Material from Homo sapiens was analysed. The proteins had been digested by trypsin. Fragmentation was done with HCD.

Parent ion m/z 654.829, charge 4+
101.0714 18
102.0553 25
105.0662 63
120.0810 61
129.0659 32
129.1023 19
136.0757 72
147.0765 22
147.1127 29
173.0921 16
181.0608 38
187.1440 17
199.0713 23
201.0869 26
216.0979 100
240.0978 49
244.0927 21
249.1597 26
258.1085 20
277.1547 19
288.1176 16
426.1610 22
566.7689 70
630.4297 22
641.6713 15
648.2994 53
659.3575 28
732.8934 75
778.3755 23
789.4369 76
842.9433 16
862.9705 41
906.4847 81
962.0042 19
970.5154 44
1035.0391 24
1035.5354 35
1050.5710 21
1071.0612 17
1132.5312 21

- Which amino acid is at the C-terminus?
  That is lysine (K).

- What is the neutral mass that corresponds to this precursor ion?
  Neutral mass: 2615.287 Da; formula: (m/z − 1.00728) × 4.

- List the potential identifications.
  SQSSSAEQSFLFSREEADTLRLK (prob. 0.99)

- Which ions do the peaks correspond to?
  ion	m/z
y1	147.1127
y5	630.4297
y6³⁺	249.1597
y11²⁺	659.3575
y12²⁺	732.8934
y13²⁺	789.4369
y14²⁺	862.9705
y15²⁺	906.4847
y16²⁺	970.5154
y17²⁺	1035.0391
b2	216.0979
y1-H2O	129.1023
y16-NH3²⁺	962.0042
b2-NH3	199.0713
AE-CO internal	173.0921
AE internal	201.0869
EQ-H2O internal	240.0978
EQ internal	258.1085
SAE internal	288.1176
imm(Q)	101.0714
imm(E)	102.0553
imm(F)	120.0810
y17²⁺ isotope	1035.5354

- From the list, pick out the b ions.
  b2.

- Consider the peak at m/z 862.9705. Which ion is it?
  The ion y14²⁺ accounts for m/z 862.9705: the last 14 residues (FLFSREEADTLRLK), charge 2+.

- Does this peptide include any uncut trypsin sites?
  It contains 2, located after R14 and R21.